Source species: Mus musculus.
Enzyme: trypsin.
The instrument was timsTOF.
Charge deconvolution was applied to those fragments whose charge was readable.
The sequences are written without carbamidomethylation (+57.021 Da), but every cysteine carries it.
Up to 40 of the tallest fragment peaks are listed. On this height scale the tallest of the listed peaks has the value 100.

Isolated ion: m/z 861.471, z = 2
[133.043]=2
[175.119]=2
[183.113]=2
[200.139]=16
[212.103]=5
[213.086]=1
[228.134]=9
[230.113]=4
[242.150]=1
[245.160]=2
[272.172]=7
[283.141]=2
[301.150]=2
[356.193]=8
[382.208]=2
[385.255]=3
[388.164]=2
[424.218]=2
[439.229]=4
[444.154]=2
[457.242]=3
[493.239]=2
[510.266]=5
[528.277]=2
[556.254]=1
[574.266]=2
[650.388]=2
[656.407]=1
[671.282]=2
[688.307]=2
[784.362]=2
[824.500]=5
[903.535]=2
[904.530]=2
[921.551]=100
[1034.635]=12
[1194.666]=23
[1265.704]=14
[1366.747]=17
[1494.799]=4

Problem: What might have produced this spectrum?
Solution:
- NIQTACLPPAGTILPR - 99%

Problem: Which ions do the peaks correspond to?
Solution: immonium C(cam) at 133.043, y1 at 175.119, a2 at 200.139, internal-QT-H2O at 212.103, b2 at 228.134, internal-QT at 230.113, internal-IQ at 242.150, y2 at 272.172, internal-QTA-H2O at 283.141, internal-QTA at 301.150, b3 at 356.193, y3 at 385.255, internal-PPAGT at 424.218, b4-H2O at 439.229, b4 at 457.242, b5-H2O at 510.266, b5 at 528.277, y6 at 656.407, b6-NH3 at 671.282, b6 at 688.307, b7-NH3 at 784.362, y8 at 824.500, y9-H2O at 903.535, y9-NH3 at 904.530, y9 at 921.551, y10 at 1034.635, y11 at 1194.666, y12 at 1265.704, y13 at 1366.747, y14 at 1494.799

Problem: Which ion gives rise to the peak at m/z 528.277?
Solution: m/z 528.277, ion b5, the first 5 residues (NIQTA), charge 1+.

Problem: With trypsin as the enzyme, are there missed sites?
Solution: Zero missed sites.

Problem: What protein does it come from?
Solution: Chymotrypsin-like elastase family member 2A (Cela2a, P05208), residues 138 to 153.

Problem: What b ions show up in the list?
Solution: b2, b3, b4, b5 and b6.